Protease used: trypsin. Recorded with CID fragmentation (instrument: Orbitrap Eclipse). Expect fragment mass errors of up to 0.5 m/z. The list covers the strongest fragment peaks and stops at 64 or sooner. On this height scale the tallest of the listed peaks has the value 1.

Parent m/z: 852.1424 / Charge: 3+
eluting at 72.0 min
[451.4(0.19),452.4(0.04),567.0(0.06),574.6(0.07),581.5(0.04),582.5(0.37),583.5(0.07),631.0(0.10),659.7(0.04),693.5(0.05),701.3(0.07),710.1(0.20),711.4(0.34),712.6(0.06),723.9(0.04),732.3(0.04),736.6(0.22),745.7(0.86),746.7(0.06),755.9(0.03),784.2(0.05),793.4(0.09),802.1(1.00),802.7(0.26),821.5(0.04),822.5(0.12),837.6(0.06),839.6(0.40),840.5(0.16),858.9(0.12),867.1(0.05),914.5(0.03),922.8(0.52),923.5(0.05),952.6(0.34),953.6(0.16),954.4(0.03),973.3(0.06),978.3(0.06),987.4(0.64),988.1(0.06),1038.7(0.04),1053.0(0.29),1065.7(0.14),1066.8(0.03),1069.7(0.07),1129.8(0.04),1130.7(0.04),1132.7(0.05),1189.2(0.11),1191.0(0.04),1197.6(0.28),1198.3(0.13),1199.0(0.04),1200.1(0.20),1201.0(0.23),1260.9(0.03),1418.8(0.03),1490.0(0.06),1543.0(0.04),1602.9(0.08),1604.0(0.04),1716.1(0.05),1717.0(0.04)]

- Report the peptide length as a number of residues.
  17 amino acid residues.

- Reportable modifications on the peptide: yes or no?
  Yes, the peptide bears a TMTpro tag on the N-terminus and a TMTpro tag on K17.

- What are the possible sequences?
  #1 (+304.21)-LRQEATEQGTAIIQEMK(+304.21), very high

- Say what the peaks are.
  [(451.4, "y1"), (582.5, "y2"), (711.4, "y3"), (839.6, "y4"), (952.6, "y5"), (1065.7, "y6"), (574.6, "b2"), (1132.7, "b7"), (567.0, "b7 2+"), (1260.9, "b8"), (631.0, "b8 2+"), (659.7, "b9 2+"), (1418.8, "b10"), (710.1, "b10 2+"), (1490.0, "b11"), (745.7, "b11 2+"), (1602.9, "b12"), (802.1, "b12 2+"), (1716.1, "b13"), (858.9, "b13 2+"), (922.8, "b14 2+"), (987.4, "b15 2+"), (1053.0, "b16 2+"), (693.5, "y3-H2O"), (821.5, "y4-H2O"), (822.5, "y4-NH3"), (736.6, "b11-H2O 2+"), (978.3, "b15-H2O 2+"), (793.4, "b12-H2O 2+ or b12-NH3 2+"), (452.4, "y1 isotope"), (583.5, "y2 isotope"), (712.6, "y3 isotope"), (840.5, "y4 isotope"), (953.6, "y5 isotope"), (1066.8, "y6 isotope"), (1604.0, "b12 isotope"), (1717.0, "b13 isotope")]